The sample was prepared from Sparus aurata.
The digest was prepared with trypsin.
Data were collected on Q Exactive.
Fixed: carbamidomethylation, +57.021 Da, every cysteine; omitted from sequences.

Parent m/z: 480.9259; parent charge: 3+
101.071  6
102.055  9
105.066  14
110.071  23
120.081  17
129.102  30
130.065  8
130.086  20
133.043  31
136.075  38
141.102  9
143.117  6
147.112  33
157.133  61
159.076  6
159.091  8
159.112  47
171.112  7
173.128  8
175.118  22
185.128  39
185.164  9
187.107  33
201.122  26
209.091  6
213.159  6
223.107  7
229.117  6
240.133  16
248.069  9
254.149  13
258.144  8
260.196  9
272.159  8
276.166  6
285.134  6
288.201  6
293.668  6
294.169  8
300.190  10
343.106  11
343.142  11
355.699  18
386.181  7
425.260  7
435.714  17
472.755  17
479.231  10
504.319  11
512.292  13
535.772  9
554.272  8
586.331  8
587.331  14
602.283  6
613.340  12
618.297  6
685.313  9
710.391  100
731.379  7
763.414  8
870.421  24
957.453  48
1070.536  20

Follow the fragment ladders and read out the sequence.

The precursor at m/z 480.9259 with charge 3+ has a neutral mass of 1439.756 Da.

y ions in order from the C-terminus, measured from water plus a proton (19.018):
y1 175.118: +156.100 = R
y2 288.201: +113.083 = L/I
y3 425.260: +137.059 = H
y4 512.292: +87.032 = S
y5 613.340: +101.048 = T
y6 710.391: +97.051 = P
y7 870.421: +160.030 = C(+57.02)
y8 957.453: +87.032 = S
y9 1070.536: +113.083 = L/I
From the last y ion up to MH+: 370.23 = an open gap

b ladder, starting at 1.007 for a proton, read from the N-terminus:
b2 185.128: +184.121 = maybe A + L/I; order not shown
b3 272.159: +87.031 = S
b? 731.379: +459.220 = an open gap

The complement of y 1070.536 lies 99.08 from b 272.159: V

The steps fix [184.121]SVLSCPTSHLR, where a mass stands for residues that they leave open. L is written for L/I.

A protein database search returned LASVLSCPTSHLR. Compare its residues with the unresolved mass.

The gap of 184.121 is LA, calculated 184.121.
The whole peptide comes to 1439.755 Da, against 1439.756 measured.

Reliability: 0.99
Peak labels:
- H immonium, 110.071
- C(cam) immonium, 133.043
- a2+, 157.133
- int AS, 159.076
- int SV-CO, 159.112
- int LS-CO, 173.128
- y1+, 175.118
- b2+, 185.128
- int VL-CO, 185.164
- int SV, 187.107
- int LS, 201.122
- int VL, 213.159
- int ASV-H2O, 240.133
- int SC, 248.069
- b3-H2O+, 254.149
- int ASV, 258.144
- b3+, 272.159
- y2+, 288.201
- int SVL, 300.190
- y6++, 355.699
- y3+, 425.260
- y7++, 435.714
- y8++, 479.231
- y4+, 512.292
- y9++, 535.772
- y5+, 613.340
- y6+, 710.391
- b7+, 731.379
- y7+, 870.421
- y8+, 957.453
- y9+, 1070.536